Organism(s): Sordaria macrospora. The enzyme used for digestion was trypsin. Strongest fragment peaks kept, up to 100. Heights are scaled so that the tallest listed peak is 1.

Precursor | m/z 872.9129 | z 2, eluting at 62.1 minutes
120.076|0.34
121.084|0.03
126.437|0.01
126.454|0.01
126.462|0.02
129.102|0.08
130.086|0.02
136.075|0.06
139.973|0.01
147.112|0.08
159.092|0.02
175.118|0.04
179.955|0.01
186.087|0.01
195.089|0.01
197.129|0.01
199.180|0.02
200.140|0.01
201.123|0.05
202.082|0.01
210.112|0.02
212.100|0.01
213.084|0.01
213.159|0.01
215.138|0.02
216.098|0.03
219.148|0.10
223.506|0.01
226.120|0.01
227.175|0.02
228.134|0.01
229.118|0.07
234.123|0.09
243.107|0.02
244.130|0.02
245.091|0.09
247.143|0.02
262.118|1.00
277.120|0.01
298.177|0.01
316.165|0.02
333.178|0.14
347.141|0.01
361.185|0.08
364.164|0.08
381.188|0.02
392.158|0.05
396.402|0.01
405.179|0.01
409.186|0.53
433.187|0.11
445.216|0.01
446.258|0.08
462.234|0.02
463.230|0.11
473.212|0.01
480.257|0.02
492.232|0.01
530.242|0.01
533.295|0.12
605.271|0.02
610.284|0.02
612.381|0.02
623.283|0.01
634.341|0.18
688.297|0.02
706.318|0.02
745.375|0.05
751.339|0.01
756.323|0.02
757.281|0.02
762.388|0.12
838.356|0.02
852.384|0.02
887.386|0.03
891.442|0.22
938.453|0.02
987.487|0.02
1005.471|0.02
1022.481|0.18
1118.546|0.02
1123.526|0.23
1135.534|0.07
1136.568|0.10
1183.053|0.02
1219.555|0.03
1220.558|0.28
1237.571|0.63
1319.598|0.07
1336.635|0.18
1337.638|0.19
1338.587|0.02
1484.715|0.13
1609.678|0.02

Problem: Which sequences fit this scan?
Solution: FNFVNTMEQTSLADK
Confidence in the match: secure, 99%

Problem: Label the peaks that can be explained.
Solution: b2 = 262.118, y11 = 1237.571, b3 = 409.186, y11-NH3 = 1220.558, y10 = 1123.526, y8 = 891.442, y12 13C = 1337.638, y9 = 1022.481, y6 = 634.341, y12 = 1336.635, y3 = 333.178, y7 = 762.388, y5 = 533.295, internal FV-CO = 219.148, b2-NH3 = 245.091, a2 = 234.123, y1 = 147.112, y1-H2O = 129.102, internal NFV = 361.185, y4 = 446.258, y12-NH3 = 1319.598, internal SL = 201.123, y7-NH3 = 745.375, b3-NH3 = 392.158, y11-H2O = 1219.555, internal NT = 216.098, y1-NH3 = 130.086, a3 = 381.188, internal FV = 247.143, b5-NH3 = 605.271, y11-H2O++ = 610.284, b6-NH3 = 706.318, y2-H2O = 244.130, internal FVNT = 462.234, internal NTM = 347.141

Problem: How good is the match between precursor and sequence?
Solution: From the calculated m/z, 872.9142, an error of -1.5 ppm follows.

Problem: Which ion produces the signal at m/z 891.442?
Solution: m/z 891.442 is identified as y8, representing the last 8 residues (EQTSLADK), charge 1+.